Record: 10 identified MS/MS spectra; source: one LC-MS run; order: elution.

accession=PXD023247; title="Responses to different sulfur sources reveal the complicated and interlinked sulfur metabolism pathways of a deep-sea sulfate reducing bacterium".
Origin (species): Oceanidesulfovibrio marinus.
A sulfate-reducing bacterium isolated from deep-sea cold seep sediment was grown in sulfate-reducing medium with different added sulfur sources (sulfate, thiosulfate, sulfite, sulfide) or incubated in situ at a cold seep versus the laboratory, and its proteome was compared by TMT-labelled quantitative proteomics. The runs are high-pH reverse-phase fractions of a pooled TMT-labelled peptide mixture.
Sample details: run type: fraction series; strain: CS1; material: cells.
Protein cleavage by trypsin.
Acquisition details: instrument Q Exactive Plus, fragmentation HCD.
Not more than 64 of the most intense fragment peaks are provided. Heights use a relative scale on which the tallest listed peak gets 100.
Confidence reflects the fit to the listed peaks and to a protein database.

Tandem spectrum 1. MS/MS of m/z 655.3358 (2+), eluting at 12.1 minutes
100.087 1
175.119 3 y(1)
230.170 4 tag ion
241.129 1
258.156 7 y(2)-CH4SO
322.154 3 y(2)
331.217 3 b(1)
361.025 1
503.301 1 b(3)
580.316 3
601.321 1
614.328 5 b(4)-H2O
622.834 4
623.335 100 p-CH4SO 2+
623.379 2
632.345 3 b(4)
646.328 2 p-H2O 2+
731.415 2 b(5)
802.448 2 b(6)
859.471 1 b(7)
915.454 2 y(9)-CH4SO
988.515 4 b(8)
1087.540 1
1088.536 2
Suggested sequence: [TMT6plex]-TTAEVAGEM[Oxidation]R, very high, 99%
Modified residues: a TMT 6/10/11-plex tag on the N-terminus and oxidation on M9
Theoretical neutral mass: 1308.6547 Da
Precursor mass error: +1.8 ppm
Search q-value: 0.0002
Protein's organism: Oceanidesulfovibrio marinus

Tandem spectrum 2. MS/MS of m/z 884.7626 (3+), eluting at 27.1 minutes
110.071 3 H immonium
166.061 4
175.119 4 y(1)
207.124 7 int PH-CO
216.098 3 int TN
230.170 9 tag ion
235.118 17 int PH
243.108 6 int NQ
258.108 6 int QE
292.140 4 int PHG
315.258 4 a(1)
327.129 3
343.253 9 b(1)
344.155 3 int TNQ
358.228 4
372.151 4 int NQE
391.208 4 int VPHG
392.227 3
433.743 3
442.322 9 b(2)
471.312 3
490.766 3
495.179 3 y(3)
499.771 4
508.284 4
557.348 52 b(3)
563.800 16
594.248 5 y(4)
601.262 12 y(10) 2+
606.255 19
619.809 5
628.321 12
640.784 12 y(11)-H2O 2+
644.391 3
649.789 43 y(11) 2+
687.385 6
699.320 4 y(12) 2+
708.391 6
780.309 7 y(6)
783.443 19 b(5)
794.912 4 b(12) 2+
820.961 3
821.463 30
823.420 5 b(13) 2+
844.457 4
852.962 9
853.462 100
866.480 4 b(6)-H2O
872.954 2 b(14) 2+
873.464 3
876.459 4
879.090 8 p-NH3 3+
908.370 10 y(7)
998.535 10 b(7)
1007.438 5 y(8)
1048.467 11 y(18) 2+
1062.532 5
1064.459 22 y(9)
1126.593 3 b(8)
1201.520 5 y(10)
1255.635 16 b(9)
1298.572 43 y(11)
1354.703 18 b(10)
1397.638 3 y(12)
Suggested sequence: [TMT6plex]-IVDPETNQEVPHGVQGEVC[Carbamidomethyl]C[Carbamidomethyl]R, very high, 99%
Modified residues: a TMT 6/10/11-plex tag on the N-terminus, carbamidomethylation on C19 and carbamidomethylation on C20
Theoretical neutral mass: 2651.2635 Da
Precursor mass error: +0.9 ppm
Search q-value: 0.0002

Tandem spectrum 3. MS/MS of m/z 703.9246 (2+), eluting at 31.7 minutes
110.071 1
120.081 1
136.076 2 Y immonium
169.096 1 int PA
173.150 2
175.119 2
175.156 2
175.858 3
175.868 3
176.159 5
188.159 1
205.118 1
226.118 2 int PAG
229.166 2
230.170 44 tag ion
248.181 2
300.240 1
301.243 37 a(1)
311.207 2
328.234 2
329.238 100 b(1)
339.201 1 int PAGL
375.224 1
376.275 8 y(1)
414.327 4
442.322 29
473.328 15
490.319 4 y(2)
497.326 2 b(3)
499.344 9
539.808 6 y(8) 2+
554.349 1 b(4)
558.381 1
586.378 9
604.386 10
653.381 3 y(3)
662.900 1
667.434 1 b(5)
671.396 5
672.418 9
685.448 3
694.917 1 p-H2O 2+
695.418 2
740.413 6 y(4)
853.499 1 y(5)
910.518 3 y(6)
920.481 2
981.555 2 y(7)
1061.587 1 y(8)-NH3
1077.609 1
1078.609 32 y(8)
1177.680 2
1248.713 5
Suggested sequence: [TMT6plex]-VPAGLSYNK[TMT6plex], very high, 99%
Modified residues: a TMT 6/10/11-plex tag on the N-terminus and a TMT 6/10/11-plex tag on K9
Theoretical neutral mass: 1405.8335 Da
Precursor mass error: +0.8 ppm
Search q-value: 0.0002

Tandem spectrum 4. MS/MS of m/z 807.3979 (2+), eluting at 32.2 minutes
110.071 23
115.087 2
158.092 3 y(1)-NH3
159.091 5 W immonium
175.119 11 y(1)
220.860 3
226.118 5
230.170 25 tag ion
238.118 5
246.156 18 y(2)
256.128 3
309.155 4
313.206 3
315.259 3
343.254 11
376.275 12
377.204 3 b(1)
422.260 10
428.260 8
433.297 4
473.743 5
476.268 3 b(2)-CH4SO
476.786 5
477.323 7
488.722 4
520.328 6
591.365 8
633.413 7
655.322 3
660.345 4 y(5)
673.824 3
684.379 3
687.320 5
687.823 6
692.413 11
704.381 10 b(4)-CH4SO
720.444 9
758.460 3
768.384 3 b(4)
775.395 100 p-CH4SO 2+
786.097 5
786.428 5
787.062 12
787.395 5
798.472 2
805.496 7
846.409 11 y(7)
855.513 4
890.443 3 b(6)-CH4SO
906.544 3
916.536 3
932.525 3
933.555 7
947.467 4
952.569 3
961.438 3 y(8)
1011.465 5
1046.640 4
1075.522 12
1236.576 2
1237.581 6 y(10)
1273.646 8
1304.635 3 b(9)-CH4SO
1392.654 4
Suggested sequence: [TMT6plex]-M[Oxidation]YIDGEWVEAR, high, 90%
Modified residues: a TMT 6/10/11-plex tag on the N-terminus and oxidation on M1
Theoretical neutral mass: 1612.7758 Da
Precursor mass error: +3.4 ppm
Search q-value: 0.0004
Protein's organism: Oceanidesulfovibrio marinus
Another precursor seems to contribute: [TMT6plex]-FAM[Oxidation]ASEEPQHIQLTASGK[TMT6plex], 3+, precursor 807.10. Ions: 376.275 [y(1)] | 433.297 [y(2)] | 520.328 [y(3)] | 591.365 [y(4)] | 692.413 [y(5)] | 805.496 [y(6)] | 933.555 [y(7)] | 1011.465 [b(7)] | 1046.640 [y(8)] | 1236.576 [b(9)]

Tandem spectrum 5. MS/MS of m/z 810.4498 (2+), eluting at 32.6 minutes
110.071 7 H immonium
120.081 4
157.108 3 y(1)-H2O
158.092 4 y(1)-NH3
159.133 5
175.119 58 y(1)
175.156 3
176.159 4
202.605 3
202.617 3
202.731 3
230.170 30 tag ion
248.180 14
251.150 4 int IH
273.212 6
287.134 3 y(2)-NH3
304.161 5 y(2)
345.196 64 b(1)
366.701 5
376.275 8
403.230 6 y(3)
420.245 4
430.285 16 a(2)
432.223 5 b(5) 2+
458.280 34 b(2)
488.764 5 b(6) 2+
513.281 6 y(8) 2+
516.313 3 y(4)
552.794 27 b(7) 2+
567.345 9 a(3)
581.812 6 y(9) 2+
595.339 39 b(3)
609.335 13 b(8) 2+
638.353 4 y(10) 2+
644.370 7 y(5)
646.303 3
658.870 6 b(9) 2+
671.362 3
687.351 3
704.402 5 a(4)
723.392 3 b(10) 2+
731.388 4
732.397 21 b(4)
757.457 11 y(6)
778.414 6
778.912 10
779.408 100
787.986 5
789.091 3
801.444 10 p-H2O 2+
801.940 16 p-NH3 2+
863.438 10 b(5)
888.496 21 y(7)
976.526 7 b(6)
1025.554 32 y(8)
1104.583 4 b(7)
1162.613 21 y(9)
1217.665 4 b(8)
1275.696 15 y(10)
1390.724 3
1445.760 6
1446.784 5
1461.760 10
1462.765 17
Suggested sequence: [TMT6plex]-DIHHMIQIVER, very high, 99%
Modified residues: a TMT 6/10/11-plex tag on the N-terminus
Theoretical neutral mass: 1618.8816 Da
Precursor mass error: +2.1 ppm
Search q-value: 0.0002
Protein's organism: Oceanidesulfovibrio marinus

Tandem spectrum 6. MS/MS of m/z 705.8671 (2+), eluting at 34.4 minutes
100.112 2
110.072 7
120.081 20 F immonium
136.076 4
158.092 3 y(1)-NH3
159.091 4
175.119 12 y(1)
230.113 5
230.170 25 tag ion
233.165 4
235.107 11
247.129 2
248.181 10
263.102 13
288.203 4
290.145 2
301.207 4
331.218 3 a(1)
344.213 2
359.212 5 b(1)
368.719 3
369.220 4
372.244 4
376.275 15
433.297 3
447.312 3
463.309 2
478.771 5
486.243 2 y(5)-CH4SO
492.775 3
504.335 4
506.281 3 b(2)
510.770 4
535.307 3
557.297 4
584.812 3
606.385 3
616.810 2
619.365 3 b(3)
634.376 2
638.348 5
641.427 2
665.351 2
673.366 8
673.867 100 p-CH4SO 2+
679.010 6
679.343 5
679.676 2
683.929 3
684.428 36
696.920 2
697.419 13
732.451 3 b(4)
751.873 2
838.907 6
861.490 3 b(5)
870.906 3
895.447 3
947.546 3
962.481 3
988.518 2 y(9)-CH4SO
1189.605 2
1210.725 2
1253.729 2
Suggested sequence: [TMT6plex]-EFILENM[Oxidation]GGR, high, 90%
Modified residues: a TMT 6/10/11-plex tag on the N-terminus and oxidation on M7
Theoretical neutral mass: 1409.7176 Da
Precursor mass error: +1.5 ppm
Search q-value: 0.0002
Protein's organism: Oceanidesulfovibrio marinus

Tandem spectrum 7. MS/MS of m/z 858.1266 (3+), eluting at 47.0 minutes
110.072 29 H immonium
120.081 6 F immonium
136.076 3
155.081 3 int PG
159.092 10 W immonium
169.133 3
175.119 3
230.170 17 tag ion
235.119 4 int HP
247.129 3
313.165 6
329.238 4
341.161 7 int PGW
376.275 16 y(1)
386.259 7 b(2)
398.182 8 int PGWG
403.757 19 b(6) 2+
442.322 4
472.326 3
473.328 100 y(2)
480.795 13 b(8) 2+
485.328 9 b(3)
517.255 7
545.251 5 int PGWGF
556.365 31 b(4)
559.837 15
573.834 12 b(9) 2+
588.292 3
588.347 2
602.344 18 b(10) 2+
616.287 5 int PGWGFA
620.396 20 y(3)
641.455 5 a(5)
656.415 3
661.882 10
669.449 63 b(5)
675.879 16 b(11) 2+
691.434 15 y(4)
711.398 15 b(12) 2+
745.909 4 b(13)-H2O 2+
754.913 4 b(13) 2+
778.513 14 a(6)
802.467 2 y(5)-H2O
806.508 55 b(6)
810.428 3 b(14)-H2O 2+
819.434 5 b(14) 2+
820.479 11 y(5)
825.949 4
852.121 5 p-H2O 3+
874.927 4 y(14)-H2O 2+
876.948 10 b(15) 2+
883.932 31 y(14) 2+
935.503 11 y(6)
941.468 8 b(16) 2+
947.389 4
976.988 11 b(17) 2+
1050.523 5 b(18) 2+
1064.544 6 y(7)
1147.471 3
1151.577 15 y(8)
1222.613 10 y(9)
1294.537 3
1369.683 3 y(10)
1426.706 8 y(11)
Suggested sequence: [TMT6plex]-GVVAIHPGWGFASEDEAFPK[TMT6plex], very high, 98%
Modified residues: a TMT 6/10/11-plex tag on the N-terminus and a TMT 6/10/11-plex tag on K20
Theoretical neutral mass: 2571.3528 Da
Precursor mass error: +2.0 ppm
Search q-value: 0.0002

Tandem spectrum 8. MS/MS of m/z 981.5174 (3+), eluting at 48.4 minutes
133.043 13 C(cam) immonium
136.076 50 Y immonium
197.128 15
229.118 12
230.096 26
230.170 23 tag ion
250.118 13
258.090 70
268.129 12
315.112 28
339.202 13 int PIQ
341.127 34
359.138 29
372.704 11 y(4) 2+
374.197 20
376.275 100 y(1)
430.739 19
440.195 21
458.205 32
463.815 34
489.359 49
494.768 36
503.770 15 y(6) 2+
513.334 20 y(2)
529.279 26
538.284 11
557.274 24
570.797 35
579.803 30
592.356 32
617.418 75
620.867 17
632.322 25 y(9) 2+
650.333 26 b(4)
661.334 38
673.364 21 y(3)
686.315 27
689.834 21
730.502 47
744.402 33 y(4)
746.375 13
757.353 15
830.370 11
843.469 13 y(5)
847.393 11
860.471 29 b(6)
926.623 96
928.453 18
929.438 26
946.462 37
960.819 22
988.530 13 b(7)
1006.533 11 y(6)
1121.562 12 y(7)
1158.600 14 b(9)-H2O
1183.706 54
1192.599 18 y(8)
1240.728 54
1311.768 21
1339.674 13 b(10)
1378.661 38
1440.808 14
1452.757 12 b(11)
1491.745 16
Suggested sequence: [TMT6plex]-FGESPIQSTYLINAADYVAC[Carbamidomethyl]HK[TMT6plex], high, 90%
Modified residues: a TMT 6/10/11-plex tag on the N-terminus, carbamidomethylation on C20 and a TMT 6/10/11-plex tag on K22
Theoretical neutral mass: 2941.5050 Da
Precursor mass error: +8.6 ppm
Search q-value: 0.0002
Protein's organism: Oceanidesulfovibrio marinus

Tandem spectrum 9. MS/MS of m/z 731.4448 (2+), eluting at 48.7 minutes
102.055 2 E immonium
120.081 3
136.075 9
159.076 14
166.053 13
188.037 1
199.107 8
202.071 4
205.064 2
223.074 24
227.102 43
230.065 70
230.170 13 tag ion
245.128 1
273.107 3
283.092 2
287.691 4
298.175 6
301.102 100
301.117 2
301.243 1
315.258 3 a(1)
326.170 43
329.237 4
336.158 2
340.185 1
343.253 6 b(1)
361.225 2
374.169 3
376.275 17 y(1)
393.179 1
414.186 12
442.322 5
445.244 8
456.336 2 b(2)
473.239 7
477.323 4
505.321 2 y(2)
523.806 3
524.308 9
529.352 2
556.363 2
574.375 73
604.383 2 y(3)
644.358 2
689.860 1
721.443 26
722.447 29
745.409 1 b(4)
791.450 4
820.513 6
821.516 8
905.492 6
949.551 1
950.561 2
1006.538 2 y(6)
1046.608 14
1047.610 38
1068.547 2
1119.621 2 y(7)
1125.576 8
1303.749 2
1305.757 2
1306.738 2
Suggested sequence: [TMT6plex]-LLC[Carbamidomethyl]ELVEK[TMT6plex], high, 90%
Modified residues: a TMT 6/10/11-plex tag on the N-terminus, carbamidomethylation on C3 and a TMT 6/10/11-plex tag on K8
Theoretical neutral mass: 1460.8678 Da
Precursor mass error: +4.9 ppm
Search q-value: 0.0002

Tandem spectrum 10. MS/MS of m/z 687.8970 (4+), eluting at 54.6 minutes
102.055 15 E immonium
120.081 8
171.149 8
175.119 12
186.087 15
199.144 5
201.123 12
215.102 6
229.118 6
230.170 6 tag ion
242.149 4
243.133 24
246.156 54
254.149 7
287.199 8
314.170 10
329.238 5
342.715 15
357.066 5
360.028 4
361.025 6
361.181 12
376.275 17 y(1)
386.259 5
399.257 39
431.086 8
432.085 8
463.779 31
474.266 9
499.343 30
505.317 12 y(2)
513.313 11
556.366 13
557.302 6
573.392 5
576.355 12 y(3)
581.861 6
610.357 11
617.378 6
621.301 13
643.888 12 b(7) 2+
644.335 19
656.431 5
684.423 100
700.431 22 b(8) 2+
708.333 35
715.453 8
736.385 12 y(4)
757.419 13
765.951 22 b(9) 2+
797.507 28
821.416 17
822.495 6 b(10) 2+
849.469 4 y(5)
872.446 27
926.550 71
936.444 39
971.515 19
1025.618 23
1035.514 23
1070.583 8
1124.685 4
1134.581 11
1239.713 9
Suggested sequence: [TMT6plex]-EK[TMT6plex]IETLNLMLQGALC[Carbamidomethyl]AEK[TMT6plex], high, 90%
Modified residues: a TMT 6/10/11-plex tag on the N-terminus, a TMT 6/10/11-plex tag on K2, carbamidomethylation on C15 and a TMT 6/10/11-plex tag on K18
Theoretical neutral mass: 2747.5534 Da
Precursor mass error: +2.0 ppm
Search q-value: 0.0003
Protein's organism: Oceanidesulfovibrio marinus
Another precursor seems to contribute: [TMT6plex]-VGIGQLEVVDLSM[Oxidation]LDAR, 3+, precursor 687.38. Ions: 175.119 [y(1)] | 246.156 [y(2)] | 361.181 [y(3)] | 386.259 [b(2)] | 474.266 [y(4)] | 499.343 [b(3)] | 556.366 [b(4)] | 621.301 [y(5)] | 684.423 [b(5)] | 708.333 [y(6)] | 797.507 [b(6)] | 821.416 [y(7)] | 926.550 [b(7)] | 936.444 [y(8)] | 1025.618 [b(8)] | 1035.514 [y(9)] | 1124.685 [b(9)] | 1134.581 [y(10)] | 1239.713 [b(10)]